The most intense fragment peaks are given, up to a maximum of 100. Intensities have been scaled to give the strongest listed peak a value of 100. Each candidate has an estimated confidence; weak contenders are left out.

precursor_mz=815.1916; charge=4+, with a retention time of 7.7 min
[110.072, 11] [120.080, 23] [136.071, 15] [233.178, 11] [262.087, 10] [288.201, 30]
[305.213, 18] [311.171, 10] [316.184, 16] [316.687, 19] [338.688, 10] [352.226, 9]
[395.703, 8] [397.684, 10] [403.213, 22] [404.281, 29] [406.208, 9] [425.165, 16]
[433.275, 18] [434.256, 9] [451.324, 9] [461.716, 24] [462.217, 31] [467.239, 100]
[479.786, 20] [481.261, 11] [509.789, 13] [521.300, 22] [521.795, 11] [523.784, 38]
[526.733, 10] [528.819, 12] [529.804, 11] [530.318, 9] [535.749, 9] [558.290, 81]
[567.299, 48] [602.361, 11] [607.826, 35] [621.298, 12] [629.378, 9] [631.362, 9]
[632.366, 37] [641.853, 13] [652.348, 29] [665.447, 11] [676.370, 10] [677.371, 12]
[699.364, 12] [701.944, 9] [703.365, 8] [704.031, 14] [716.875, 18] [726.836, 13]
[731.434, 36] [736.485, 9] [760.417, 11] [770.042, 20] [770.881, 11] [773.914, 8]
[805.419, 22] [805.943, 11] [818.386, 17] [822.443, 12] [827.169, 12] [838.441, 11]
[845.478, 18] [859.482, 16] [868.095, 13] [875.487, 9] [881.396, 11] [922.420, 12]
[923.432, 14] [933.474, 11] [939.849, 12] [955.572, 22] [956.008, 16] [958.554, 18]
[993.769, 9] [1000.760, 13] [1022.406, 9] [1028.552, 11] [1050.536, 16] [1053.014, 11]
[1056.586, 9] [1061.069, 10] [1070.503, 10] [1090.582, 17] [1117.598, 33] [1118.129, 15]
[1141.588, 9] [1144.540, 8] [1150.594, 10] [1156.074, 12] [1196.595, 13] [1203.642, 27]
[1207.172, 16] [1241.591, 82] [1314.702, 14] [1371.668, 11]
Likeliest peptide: [TMTpro]-QAQVNLTVVDK[TMTpro]PDPPAGTPC[Carbamidomethyl]ASDIR
Reliability: 90%
Calculated monoisotopic mass: 3256.7371 Da
Error: +0.1 ppm
Cleavages seen: 10 of 24
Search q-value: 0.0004
Taxon: Homo sapiens
Residues whose order the peaks leave open: A2-Q3, T7-V8, V9-D13, P15-T18, P19-D23, I24-R25
Labelled peaks: 1241.591 [y12]; 632.366 [b3]; 731.434 [b4]; 288.201 [y2]; 958.554 [b6]; 433.275 [b1]; 305.213 [whole tag]; 845.478 [b5]; 818.386 [y7]; 1050.536 [y17++]; 621.298 [y12++]; 1150.594 [y19++]; 1141.588 [y19-H2O++]; 1144.540 [y11]

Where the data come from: Sample species: Homo sapiens. The sample: run type: fraction series; material: spinal cord tissue; extract: high-pH reversed-phase peptide fraction; fraction: 86. The proteins had been digested by trypsin. Tandem mass spectra were obtained on Orbitrap Astral by means of HCD fragmentation.